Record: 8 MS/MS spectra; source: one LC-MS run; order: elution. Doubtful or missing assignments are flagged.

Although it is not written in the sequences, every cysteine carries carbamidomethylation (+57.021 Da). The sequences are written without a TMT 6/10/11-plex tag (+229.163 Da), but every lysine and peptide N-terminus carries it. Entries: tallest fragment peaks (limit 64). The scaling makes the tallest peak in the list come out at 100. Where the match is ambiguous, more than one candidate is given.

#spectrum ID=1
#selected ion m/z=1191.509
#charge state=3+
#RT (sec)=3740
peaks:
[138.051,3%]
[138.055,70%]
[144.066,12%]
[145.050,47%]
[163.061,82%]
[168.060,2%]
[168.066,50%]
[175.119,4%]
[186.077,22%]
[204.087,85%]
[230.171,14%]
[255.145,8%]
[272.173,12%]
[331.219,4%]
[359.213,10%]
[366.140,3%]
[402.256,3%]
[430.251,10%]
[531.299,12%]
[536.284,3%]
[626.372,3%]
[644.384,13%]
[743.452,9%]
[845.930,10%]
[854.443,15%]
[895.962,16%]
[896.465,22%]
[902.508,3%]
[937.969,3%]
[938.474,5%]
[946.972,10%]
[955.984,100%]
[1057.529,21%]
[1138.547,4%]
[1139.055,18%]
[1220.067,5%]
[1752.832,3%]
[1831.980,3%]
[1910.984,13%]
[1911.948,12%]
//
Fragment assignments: 138.055 HexNAc fragment oxonium; 144.066 HexNAc fragment oxonium; 168.066 HexNAc-2H2O oxonium; 175.119 y1; 186.077 HexNAc-H2O oxonium; 204.087 HexNAc oxonium; 230.171 intact tag; 255.145 y2-NH3; 272.173 y2; 331.219 a1; 359.213 b1; 366.140 HexHexNAc oxonium; 402.256 a2; 430.251 b2; 531.299 b3; 536.284 y4; 626.372 b4-H2O; 644.384 b4; 743.452 b5; 854.443 Y0^2; 955.984 Y1^2; 1057.529 Y2^2; 1138.547 Y3^2
Match: EATIVGEN(HexNAc2Hex9)ETYPR
Chance of being right: 90%
Formula: C141[13C]4H235N20[15N]O81

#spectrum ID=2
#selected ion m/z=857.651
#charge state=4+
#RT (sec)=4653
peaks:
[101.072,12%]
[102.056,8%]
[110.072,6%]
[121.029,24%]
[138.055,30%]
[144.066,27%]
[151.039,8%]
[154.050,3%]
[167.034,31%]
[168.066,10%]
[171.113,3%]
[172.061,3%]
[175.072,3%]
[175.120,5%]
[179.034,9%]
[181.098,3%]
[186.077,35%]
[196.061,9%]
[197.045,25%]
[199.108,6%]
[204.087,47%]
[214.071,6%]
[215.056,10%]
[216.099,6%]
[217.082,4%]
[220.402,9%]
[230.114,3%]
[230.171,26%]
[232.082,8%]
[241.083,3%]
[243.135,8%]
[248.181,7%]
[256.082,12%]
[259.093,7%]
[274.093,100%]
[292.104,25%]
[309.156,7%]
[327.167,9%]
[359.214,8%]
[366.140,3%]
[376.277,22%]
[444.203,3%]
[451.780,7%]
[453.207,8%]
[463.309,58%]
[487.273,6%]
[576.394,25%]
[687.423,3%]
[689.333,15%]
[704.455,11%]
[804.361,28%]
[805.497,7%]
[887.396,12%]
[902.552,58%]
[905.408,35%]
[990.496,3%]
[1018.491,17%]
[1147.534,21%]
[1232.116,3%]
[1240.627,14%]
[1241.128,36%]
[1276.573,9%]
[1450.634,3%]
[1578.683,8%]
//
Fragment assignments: 101.072 immonium Q; 102.056 immonium E; 138.055 HexNAc fragment oxonium; 144.066 HexNAc fragment oxonium; 168.066 HexNAc-2H2O oxonium; 171.113 int PT-CO; 175.072 int SS; 181.098 int PT-H2O; 186.077 HexNAc-H2O oxonium; 199.108 int PT; 204.087 HexNAc oxonium; 216.099 int QS; 217.082 int DT; 230.114 int TQ; 230.171 intact tag; 241.083 int EE-H2O; 243.135 int LE; 259.093 int EE; 274.093 NeuAc-H2O oxonium; 292.104 NeuAc oxonium; 309.156 int QPT-H2O; 327.167 int QPT; 359.214 b1; 366.140 HexHexNAc oxonium; 376.277 y1; 451.780 y6^2; 463.309 y2; 487.273 b2; 576.394 y3; 687.423 y4-NH3; 689.333 b4; 704.455 y4; 804.361 b5; 805.497 y5; 887.396 b6-H2O; 902.552 y6; 905.408 b6; 990.496 a7; 1018.491 b7; 1147.534 b8; 1240.627 Y0^2; 1241.128 Y0^2 13C; 1276.573 b9; 1450.634 b11
Match: EQSDDTLEESSQPTQISK + O-linked sugar of composition HexNAc1Hex1NeuAc2 (+947.323 Da) (site open)
Chance of being right: 90%

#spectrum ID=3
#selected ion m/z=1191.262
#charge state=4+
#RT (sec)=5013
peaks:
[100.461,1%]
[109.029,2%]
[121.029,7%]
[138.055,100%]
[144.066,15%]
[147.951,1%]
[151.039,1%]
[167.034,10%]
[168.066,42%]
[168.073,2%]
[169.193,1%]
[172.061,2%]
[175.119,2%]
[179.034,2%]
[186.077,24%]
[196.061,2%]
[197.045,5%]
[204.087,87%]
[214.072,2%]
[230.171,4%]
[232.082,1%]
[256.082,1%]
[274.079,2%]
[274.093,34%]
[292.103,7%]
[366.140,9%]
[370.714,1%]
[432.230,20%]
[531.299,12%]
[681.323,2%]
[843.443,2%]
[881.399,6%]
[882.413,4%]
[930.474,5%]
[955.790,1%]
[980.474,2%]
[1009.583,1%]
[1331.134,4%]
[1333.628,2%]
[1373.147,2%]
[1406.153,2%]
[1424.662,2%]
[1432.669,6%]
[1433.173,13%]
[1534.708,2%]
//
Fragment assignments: 138.055 HexNAc fragment oxonium; 144.066 HexNAc fragment oxonium; 168.066 HexNAc-2H2O oxonium; 175.119 y1; 186.077 HexNAc-H2O oxonium; 204.087 HexNAc oxonium; 230.171 intact tag; 274.093 NeuAc-H2O oxonium; 292.103 NeuAc oxonium; 366.140 HexHexNAc oxonium; 432.230 b2; 531.299 b3; 681.323 y5; 843.443 b6; 881.399 y7; 930.474 b7; 980.474 y8; 1331.134 Y0^2; 1432.669 Y1^2; 1433.173 Y1^2 13C
Match: SDVPNTSPNSTSQHVAEFETER plus an N-glycan near 2101 Da; its composition is open
Chance of being right: 90%

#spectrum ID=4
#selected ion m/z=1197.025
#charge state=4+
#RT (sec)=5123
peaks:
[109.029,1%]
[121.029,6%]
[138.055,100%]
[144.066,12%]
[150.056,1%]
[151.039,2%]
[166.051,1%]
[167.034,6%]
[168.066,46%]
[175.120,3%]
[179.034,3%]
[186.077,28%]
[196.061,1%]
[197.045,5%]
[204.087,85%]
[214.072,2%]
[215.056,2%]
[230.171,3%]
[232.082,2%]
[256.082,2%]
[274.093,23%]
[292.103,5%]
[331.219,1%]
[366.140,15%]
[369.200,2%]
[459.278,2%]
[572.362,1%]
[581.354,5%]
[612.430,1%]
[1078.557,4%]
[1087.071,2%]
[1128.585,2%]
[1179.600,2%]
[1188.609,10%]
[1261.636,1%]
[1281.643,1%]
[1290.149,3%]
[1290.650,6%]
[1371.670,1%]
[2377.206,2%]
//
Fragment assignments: 138.055 HexNAc fragment oxonium; 144.066 HexNAc fragment oxonium; 168.066 HexNAc-2H2O oxonium; 175.120 y1; 186.077 HexNAc-H2O oxonium; 204.087 HexNAc oxonium; 230.171 intact tag; 274.093 NeuAc-H2O oxonium; 292.103 NeuAc oxonium; 331.219 b1; 366.140 HexHexNAc oxonium; 369.200 y3; 459.278 b2; 572.362 b3; 581.354 y5; 1087.071 Y0^2; 1188.609 Y1^2; 1261.636 Y1+Fuc^2; 1290.149 Y2^2; 1290.650 Y2^2 13C
Match: TQLTCSLNSSGVDIVGHR plus an N-glycan near 2612 Da; its composition is open
Chance of being right: 90%

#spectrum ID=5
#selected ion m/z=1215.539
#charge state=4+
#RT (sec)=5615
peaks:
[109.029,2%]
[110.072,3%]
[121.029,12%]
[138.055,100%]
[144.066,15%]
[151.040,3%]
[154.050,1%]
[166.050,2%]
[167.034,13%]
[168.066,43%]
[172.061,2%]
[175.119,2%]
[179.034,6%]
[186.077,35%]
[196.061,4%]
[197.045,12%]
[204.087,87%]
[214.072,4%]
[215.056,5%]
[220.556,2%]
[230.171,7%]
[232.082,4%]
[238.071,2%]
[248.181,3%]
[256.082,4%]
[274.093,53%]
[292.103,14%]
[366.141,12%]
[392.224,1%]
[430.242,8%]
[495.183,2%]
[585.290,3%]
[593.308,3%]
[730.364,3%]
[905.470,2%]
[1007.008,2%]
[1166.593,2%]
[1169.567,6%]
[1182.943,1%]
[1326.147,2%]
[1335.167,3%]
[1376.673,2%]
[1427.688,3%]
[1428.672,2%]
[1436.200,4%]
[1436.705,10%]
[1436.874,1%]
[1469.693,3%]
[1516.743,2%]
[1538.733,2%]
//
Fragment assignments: no assignments
Match: unknown

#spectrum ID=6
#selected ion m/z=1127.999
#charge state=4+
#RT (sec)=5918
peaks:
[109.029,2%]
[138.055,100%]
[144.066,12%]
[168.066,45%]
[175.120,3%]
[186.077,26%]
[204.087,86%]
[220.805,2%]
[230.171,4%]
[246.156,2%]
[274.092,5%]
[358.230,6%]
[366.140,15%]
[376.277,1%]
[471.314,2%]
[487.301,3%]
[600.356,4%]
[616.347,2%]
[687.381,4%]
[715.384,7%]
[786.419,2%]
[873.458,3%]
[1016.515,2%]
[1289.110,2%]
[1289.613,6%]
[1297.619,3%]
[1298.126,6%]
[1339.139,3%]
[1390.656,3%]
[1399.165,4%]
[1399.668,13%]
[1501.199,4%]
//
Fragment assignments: 138.055 HexNAc fragment oxonium; 144.066 HexNAc fragment oxonium; 168.066 HexNAc-2H2O oxonium; 175.120 y1; 186.077 HexNAc-H2O oxonium; 204.087 HexNAc oxonium; 230.171 intact tag; 246.156 y2; 358.230 b1; 366.140 HexHexNAc oxonium; 471.314 b2; 487.301 y4; 600.356 b3; 616.347 y5; 687.381 y6; 715.384 b4; 786.419 b5; 873.458 y7; 1016.515 b7; 1297.619 Y0^2; 1298.126 Y0^2 13C; 1399.165 Y1^2; 1399.668 Y1^2 13C
Match: QLEDATETTCNQTWAELQAR plus an N-glycan near 1915 Da; its composition is open
Chance of being right: 90%

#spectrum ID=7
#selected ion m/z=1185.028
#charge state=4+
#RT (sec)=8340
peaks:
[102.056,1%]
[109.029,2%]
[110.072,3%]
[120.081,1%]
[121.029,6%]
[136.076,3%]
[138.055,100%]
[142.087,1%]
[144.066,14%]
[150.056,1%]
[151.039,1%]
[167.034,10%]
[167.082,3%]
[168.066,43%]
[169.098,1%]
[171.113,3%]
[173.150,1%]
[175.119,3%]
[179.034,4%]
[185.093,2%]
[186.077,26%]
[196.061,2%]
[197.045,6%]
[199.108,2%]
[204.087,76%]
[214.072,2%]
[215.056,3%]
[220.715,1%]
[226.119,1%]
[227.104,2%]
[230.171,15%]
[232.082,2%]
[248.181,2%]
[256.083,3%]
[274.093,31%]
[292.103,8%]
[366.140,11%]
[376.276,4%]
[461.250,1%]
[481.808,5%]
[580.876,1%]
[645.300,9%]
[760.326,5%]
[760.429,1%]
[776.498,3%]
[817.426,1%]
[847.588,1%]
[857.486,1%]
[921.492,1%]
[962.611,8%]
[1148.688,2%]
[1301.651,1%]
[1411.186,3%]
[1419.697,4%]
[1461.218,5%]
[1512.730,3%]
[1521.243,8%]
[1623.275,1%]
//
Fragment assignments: 120.081 immonium F; 136.076 immonium Y; 138.055 HexNAc fragment oxonium; 144.066 HexNAc fragment oxonium; 168.066 HexNAc-2H2O oxonium; 171.113 int LG; 175.119 y1; 186.077 HexNAc-H2O oxonium; 204.087 HexNAc oxonium; 230.171 intact tag; 366.140 HexHexNAc oxonium; 481.808 b4^2; 645.300 y5; 760.326 y6; 847.588 b3; 962.611 b4; 1148.688 b5; 1419.697 Y0^2; 1521.243 Y1^2
Match: FKLDWLGNCSGLNDDSYGYR, glycosylated (about 1899 Da of glycan, composition uncertain)
Chance of being right: 90%

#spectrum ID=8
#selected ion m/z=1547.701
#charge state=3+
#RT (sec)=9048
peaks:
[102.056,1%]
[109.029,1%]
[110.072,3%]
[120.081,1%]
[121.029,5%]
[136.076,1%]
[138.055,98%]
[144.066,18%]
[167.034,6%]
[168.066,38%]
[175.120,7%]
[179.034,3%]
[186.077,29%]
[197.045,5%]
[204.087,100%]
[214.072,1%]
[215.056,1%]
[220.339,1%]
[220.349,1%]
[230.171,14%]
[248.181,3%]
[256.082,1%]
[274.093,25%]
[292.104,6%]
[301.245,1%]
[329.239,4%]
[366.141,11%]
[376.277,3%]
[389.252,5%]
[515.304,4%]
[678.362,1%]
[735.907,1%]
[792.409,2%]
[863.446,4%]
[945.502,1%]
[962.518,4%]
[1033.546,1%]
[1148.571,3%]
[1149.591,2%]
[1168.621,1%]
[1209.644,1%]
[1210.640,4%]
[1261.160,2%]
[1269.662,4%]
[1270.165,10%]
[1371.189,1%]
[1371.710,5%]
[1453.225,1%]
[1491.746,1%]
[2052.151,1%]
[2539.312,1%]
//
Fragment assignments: 102.056 immonium E; 136.076 immonium Y; 138.055 HexNAc fragment oxonium; 144.066 HexNAc fragment oxonium; 168.066 HexNAc-2H2O oxonium; 175.120 y1; 186.077 HexNAc-H2O oxonium; 204.087 HexNAc oxonium; 230.171 intact tag; 301.245 a1; 329.239 b1; 366.141 HexHexNAc oxonium; 389.252 y3; 515.304 b3; 678.362 b4; 792.409 b5; 863.446 b6; 945.502 b7-NH3; 962.518 b7; 1033.546 b8; 1148.571 b9; 1269.662 Y1^2; 1270.165 Y1^2 13C; 1371.189 Y2^2; 1491.746 b12
Match: VGEYNAVADTLEIINDTIR carrying about 2305 Da of N-glycan of unsettled composition, taking the precursor as the M+1 isotope peak
Chance of being right: 90%

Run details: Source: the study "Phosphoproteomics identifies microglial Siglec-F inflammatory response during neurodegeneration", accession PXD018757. Sampled organism(s): Mus musculus. Conditions of this sample: method: TMT labelled, phosphopeptide enrichment, LC-MS/MS. enzyme=trypsin. Tandem mass spectra were obtained by HCD.